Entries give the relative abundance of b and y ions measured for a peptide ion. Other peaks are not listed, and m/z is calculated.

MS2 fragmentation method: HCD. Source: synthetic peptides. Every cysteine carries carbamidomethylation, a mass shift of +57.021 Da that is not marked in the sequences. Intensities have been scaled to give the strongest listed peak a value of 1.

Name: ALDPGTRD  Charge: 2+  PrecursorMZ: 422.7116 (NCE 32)
<p m="185.128" h="0.170"/> b2
<p m="273.138" h="0.200"/> y5++
<p m="300.155" h="0.060"/> b3
<p m="330.651" h="0.020"/> y6++
<p m="391.194" h="0.010"/> y3
<p m="448.215" h="0.140"/> y4
<p m="545.268" h="1.000"/> y5
<p m="660.295" h="0.100"/> y6

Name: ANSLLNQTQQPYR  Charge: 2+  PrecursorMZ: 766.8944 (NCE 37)
<p m="175.119" h="0.280"/> y1
<p m="186.087" h="0.440"/> b2
<p m="273.119" h="0.580"/> b3
<p m="338.182" h="0.060"/> y2
<p m="386.203" h="0.090"/> b4
<p m="435.235" h="0.750"/> y3
<p m="499.287" h="0.020"/> b5
<p m="563.294" h="0.200"/> y4
<p m="613.330" h="0.010"/> b6
<p m="691.352" h="0.230"/> y5
<p m="792.400" h="0.500"/> y6
<p m="920.458" h="0.340"/> y7
<p m="1034.501" h="1.000"/> y8
<p m="1147.585" h="0.620"/> y9
<p m="1260.670" h="0.090"/> y10
<p m="1347.702" h="0.090"/> y11

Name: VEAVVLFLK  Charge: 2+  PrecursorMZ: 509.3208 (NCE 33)
<p m="147.113" h="0.106"/> y1
<p m="229.118" h="0.798"/> b2
<p m="260.197" h="0.149"/> y2
<p m="300.155" h="0.309"/> b3
<p m="399.224" h="0.085"/> b4
<p m="407.265" h="0.319"/> y3
<p m="520.349" h="0.298"/> y4
<p m="619.418" h="0.383"/> y5
<p m="718.486" h="0.245"/> y6
<p m="789.523" h="1.000"/> y7
<p m="918.566" h="0.362"/> y8

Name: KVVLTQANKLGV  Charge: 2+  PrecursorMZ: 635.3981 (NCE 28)
<p m="118.086" h="0.030"/> y1
<p m="175.108" h="0.090"/> y2
<p m="228.171" h="0.220"/> b2
<p m="288.192" h="0.150"/> y3
<p m="327.239" h="0.330"/> b3
<p m="415.740" h="0.020"/> y8++
<p m="416.287" h="0.110"/> y4
<p m="440.323" h="0.310"/> b4
<p m="491.806" h="0.120"/> b9++
<p m="521.816" h="0.020"/> y10++
<p m="530.330" h="0.140"/> y5
<p m="541.371" h="0.160"/> b5
<p m="548.348" h="1.000"/> b10++
<p m="576.859" h="0.350"/> b11++
<p m="601.367" h="0.180"/> y6
<p m="669.429" h="0.100"/> b6
<p m="729.425" h="0.140"/> y7
<p m="740.466" h="0.090"/> b7
<p m="830.473" h="0.330"/> y8
<p m="854.509" h="0.110"/> b8
<p m="943.557" h="0.260"/> y9
<p m="982.604" h="0.160"/> b9
<p m="1042.625" h="0.330"/> y10
<p m="1095.688" h="0.020"/> b10
<p m="1141.694" h="0.110"/> y11

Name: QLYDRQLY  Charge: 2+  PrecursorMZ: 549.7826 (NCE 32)
<p m="182.081" h="0.320"/> y1
<p m="242.150" h="0.050"/> b2
<p m="295.165" h="0.060"/> y2
<p m="459.246" h="0.090"/> b7++
<p m="579.325" h="0.170"/> y4
<p m="676.341" h="0.240"/> b5
<p m="694.352" h="0.310"/> y5
<p m="804.400" h="0.040"/> b6
<p m="857.415" h="1.000"/> y6
<p m="970.499" h="0.130"/> y7

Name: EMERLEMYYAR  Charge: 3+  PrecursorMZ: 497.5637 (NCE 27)
<p m="175.119" h="0.150"/> y1
<p m="205.113" h="0.050"/> y3++
<p m="246.156" h="0.210"/> y2
<p m="261.090" h="0.030"/> b2
<p m="286.645" h="0.120"/> y4++
<p m="352.165" h="0.050"/> y5++
<p m="409.219" h="0.950"/> y3
<p m="551.279" h="0.300"/> y8++
<p m="572.283" h="1.000"/> y4
<p m="615.800" h="0.540"/> y9++
<p m="659.318" h="0.020"/> b5
<p m="681.321" h="0.220"/> y10++
<p m="703.323" h="0.730"/> y5
<p m="788.361" h="0.080"/> b6
<p m="832.366" h="0.110"/> y6
<p m="919.401" h="0.050"/> b7
<p m="945.450" h="0.030"/> y7

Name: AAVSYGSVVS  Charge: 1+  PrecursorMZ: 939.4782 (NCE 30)
<p m="143.081" h="0.341"/> b2
<p m="205.118" h="0.205"/> y2
<p m="242.150" h="0.977"/> b3
<p m="329.182" h="0.955"/> b4
<p m="492.245" h="0.273"/> b5
<p m="549.267" h="0.500"/> b6
<p m="636.299" h="1.000"/> b7
<p m="735.367" h="0.455"/> b8

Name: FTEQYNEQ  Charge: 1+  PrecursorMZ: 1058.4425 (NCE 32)
<p m="147.076" h="0.654"/> y1
<p m="249.123" h="1.000"/> b2
<p m="276.119" h="0.385"/> y2
<p m="378.166" h="0.519"/> b3
<p m="390.162" h="0.192"/> y3
<p m="506.225" h="0.961"/> b4
<p m="553.225" h="0.289"/> y4
<p m="669.288" h="0.558"/> b5
<p m="681.284" h="0.115"/> y5
<p m="783.331" h="0.135"/> b6
<p m="912.373" h="0.173"/> b7

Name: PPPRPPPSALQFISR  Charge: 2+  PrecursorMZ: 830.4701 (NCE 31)
<p m="175.119" h="0.240"/> y1
<p m="195.113" h="0.090"/> b2
<p m="262.151" h="0.020"/> y2
<p m="375.235" h="0.030"/> y3
<p m="448.267" h="0.550"/> b4
<p m="558.314" h="0.060"/> y10++
<p m="569.822" h="0.110"/> b11++
<p m="606.840" h="0.190"/> y11++
<p m="643.356" h="0.140"/> b12++
<p m="699.898" h="0.110"/> b13++
<p m="733.417" h="0.410"/> y13++
<p m="743.414" h="0.050"/> b14++
<p m="781.944" h="0.460"/> y14++
<p m="897.494" h="0.030"/> b9
<p m="1010.578" h="0.030"/> b10
<p m="1018.568" h="0.030"/> y9
<p m="1115.621" h="0.070"/> y10
<p m="1212.674" h="1.000"/> y11
<p m="1285.705" h="0.020"/> b12
<p m="1465.827" h="0.030"/> y13
<p m="1485.821" h="0.050"/> b14

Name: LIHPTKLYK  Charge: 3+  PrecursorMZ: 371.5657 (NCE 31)
<p m="147.113" h="0.290"/> y1
<p m="212.134" h="0.020"/> y3++
<p m="227.175" h="0.020"/> b2
<p m="310.176" h="0.300"/> y2
<p m="364.234" h="0.160"/> b3
<p m="375.231" h="0.160"/> y6++
<p m="423.260" h="0.250"/> y3
<p m="443.761" h="0.220"/> y7++
<p m="551.355" h="0.120"/> y4
<p m="652.403" h="0.170"/> y5
<p m="749.456" h="1.000"/> y6

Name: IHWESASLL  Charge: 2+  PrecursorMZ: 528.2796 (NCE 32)
<p m="132.102" h="1.000"/> y1
<p m="245.186" h="0.264"/> y2
<p m="251.150" h="0.509"/> b2
<p m="437.230" h="0.453"/> b3
<p m="566.272" h="0.396"/> b4
<p m="653.304" h="0.245"/> b5
<p m="724.341" h="0.377"/> b6
<p m="811.373" h="0.698"/> b7
<p m="924.457" h="0.226"/> b8